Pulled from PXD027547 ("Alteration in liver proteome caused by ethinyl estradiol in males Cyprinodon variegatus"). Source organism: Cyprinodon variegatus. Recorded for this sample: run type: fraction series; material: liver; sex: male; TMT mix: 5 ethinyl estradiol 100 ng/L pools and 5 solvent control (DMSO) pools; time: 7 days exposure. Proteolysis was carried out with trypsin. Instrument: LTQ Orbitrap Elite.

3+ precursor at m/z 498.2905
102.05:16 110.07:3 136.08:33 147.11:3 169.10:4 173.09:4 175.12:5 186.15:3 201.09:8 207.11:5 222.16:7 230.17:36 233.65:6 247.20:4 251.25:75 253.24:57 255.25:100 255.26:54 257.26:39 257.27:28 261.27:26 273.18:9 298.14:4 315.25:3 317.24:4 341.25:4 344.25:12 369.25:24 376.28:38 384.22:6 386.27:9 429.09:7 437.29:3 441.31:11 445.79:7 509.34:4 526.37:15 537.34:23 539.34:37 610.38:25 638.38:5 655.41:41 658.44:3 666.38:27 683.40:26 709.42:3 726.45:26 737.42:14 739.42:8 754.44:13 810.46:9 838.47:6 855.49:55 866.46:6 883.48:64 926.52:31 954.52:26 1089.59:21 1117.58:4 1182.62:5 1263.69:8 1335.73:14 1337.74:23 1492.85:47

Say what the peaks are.
mz,ion
102.05,imm(E)
136.08,imm(Y)
230.17,cleaved tag
233.65,b2-NH3++
298.14,int. PAE
376.28,y1
386.27,b1
526.37,a3
537.34,b3-NH3
539.34,y2
610.38,y3
655.41,a4
666.38,b4-NH3
683.40,b4
726.45,a5
737.42,b5-NH3
739.42,y4
754.44,b5
810.46,y5
855.49,a6
866.46,b6-NH3
883.48,b6
926.52,a7
954.52,b7
1089.59,y8-H2O
1117.58,b8
1492.85,parent

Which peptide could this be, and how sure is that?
{"[TMT6plex]-RPAEAEAYK[TMT6plex]": "secure"}

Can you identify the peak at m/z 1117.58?
m/z 1117.58 is due to b8, that is, the first 8 residues (RPAEAEAY), charge 1+.

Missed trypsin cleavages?
None were missed.

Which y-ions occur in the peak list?
y1, y2, y3, y4 and y5.